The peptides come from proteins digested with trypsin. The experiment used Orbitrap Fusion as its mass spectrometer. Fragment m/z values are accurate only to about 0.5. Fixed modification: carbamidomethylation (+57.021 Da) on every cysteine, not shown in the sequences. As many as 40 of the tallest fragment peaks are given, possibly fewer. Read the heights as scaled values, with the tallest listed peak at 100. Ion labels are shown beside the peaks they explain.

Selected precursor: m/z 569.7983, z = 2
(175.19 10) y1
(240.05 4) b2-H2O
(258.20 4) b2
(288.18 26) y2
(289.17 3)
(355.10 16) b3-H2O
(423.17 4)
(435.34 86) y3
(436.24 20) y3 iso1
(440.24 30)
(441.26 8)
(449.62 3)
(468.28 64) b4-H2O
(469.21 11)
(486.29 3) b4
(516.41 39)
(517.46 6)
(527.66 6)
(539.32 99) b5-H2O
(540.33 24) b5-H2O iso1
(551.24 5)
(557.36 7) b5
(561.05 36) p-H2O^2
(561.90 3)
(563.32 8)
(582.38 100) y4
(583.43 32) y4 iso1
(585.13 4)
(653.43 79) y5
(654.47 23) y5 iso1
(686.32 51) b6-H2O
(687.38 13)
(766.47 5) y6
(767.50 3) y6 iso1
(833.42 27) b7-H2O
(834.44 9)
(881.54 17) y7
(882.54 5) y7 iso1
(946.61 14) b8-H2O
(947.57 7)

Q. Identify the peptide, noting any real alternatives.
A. EQDLAFFIR (secure)

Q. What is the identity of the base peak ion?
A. The peak at m/z 582.38 belongs to y4, i.e. the last 4 residues (FFIR), charge 1+.

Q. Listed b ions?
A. b2, b4 and b5.

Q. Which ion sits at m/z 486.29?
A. mz=486.29; ion=b4; description=the first 4 residues (EQDL), charge 1+

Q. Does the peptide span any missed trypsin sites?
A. No.